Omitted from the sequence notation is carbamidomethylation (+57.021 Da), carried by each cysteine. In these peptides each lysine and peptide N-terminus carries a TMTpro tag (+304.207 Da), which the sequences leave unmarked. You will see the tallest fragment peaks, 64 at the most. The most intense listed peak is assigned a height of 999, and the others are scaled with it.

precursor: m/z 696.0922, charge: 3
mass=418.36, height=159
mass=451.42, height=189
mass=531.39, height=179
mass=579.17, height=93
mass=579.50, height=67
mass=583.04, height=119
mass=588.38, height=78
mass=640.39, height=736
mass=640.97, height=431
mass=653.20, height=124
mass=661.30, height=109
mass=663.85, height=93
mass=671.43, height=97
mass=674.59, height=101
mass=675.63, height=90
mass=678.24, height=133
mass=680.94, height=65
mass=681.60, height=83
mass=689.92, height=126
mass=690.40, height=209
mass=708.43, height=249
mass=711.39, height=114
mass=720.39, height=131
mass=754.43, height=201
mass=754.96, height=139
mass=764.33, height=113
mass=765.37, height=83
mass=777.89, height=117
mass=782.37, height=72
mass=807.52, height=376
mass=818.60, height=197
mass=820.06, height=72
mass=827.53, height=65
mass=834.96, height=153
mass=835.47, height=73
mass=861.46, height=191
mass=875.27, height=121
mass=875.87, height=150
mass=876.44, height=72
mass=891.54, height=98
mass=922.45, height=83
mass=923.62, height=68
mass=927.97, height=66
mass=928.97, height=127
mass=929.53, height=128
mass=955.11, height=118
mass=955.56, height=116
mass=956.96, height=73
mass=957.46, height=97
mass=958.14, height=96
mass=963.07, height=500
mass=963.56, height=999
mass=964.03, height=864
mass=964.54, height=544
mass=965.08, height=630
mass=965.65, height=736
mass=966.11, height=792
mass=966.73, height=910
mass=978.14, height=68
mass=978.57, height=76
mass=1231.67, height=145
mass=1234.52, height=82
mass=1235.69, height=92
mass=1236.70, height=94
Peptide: LNSIKDVEQK (0.99)
Intensity explained: 22%
Bonds covered: 8 of 9
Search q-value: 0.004
Protein match: ATP-binding cassette sub-family E member 1 (ABCE1, P61221)
Protein positions: 580-589
Taxon: Homo sapiens
Precursor neutral mass: 2085.255 Da
Fragment matches:
mass=418.36, height=159 (b1)
mass=451.42, height=189 (y1)
mass=531.39, height=179 (?)
mass=579.17, height=93 (?)
mass=579.50, height=67 (y2)
mass=583.04, height=119 (b5^2)
mass=588.38, height=78 (?)
mass=640.39, height=736 (b6^2)
mass=640.97, height=431 (?)
mass=653.20, height=124 (?)
mass=661.30, height=109 (?)
mass=663.85, height=93 (?)
mass=671.43, height=97 (?)
mass=674.59, height=101 (?)
mass=675.63, height=90 (?)
mass=678.24, height=133 (y6^2)
mass=680.94, height=65 (b7-H2O^2)
mass=681.60, height=83 (?)
mass=689.92, height=126 (b7^2)
mass=690.40, height=209 (?)
mass=708.43, height=249 (y3)
mass=711.39, height=114 (?)
mass=720.39, height=131 (?)
mass=754.43, height=201 (b8^2)
mass=754.96, height=139 (?)
mass=764.33, height=113 (?)
mass=765.37, height=83 (?)
mass=777.89, height=117 (y8^2)
mass=782.37, height=72 (?)
mass=807.52, height=376 (y4)
mass=818.60, height=197 (b9^2)
mass=820.06, height=72 (?)
mass=827.53, height=65 (?)
mass=834.96, height=153 (y9^2)
mass=835.47, height=73 (?)
mass=861.46, height=191 (?)
mass=875.27, height=121 (?)
mass=875.87, height=150 (?)
mass=876.44, height=72 (?)
mass=891.54, height=98 (?)
mass=922.45, height=83 (y5)
mass=923.62, height=68 (?)
mass=927.97, height=66 (?)
mass=928.97, height=127 (?)
mass=929.53, height=128 (?)
mass=955.11, height=118 (?)
mass=955.56, height=116 (?)
mass=956.96, height=73 (?)
mass=957.46, height=97 (?)
mass=958.14, height=96 (?)
mass=963.07, height=500 (?)
mass=963.56, height=999 (?)
mass=964.03, height=864 (?)
mass=964.54, height=544 (?)
mass=965.08, height=630 (?)
mass=965.65, height=736 (?)
mass=966.11, height=792 (?)
mass=966.73, height=910 (?)
mass=978.14, height=68 (?)
mass=978.57, height=76 (?)
mass=1231.67, height=145 (?)
mass=1234.52, height=82 (?)
mass=1235.69, height=92 (?)
mass=1236.70, height=94 (?)

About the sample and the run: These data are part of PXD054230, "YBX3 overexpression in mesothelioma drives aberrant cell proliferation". Organism: Homo sapiens. Proteolysis was carried out with trypsin. For these measurements the instrument was Orbitrap Fusion Lumos and fragmentation was done by CID. Expect fragment mass errors of up to 0.5 m/z.